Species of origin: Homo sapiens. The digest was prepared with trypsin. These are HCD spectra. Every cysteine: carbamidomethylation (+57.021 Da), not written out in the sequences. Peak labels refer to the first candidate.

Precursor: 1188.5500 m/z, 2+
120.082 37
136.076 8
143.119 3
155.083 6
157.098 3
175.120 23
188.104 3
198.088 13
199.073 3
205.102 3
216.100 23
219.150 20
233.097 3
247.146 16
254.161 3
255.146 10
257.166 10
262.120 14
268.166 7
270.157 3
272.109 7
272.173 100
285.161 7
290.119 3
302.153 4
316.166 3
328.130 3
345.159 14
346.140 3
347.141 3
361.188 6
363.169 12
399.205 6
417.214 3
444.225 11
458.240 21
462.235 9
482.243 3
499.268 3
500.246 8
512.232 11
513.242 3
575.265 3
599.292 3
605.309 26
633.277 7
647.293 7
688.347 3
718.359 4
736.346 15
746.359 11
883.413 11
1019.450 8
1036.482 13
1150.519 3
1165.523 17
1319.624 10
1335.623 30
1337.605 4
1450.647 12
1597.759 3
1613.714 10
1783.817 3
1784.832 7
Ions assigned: 175.120 y(1); 272.173 y(2); 458.240 y(4); 605.309 y(5); 1036.482 y(8); 1165.523 y(9); 1335.623 y(11); 1450.647 y(12); 1613.714 y(13); 1783.817 y(15); 247.146 b(2); 361.188 b(3); 462.235 b(4); 254.161 y(2)-H2O; 255.146 y(2)-NH3; 688.347 y(6)-CH4SO; 1019.450 y(8)-NH3; 883.413 y(15)-H2O++; 444.225 b(4)-H2O; 575.265 b(5)-H2O; 633.277 b(6)-NH3; 746.359 b(7)-NH3; 219.150 a(2); 188.104 int. NT-CO; 198.088 int. NT-H2O; 205.102 int. TM-CO; 216.100 int. NT; 233.097 int. TM; 262.120 int. FN; 272.109 int. TMG-H2O; 290.119 int. TMG; 302.153 int. MGL; 345.159 int. FNT-H2O; 347.141 int. NTM; 363.169 int. FNT; 120.082 imm(F); 136.076 imm(Y)
Interpretation: VFNTMGLYDGIEHFM(ox)FGEPR
Certainty: 0.60
Next best: VFNTMGLYDGIEH(ox)FMFGEPR (0.35)
The site of the modification is ambiguous.
Protein match: Melanoma-associated antigen B10 (MAGEB10, Q96LZ2)
Residues: 226-245
Taxon: Homo sapiens
Precursor neutral mass: 2375.085 Da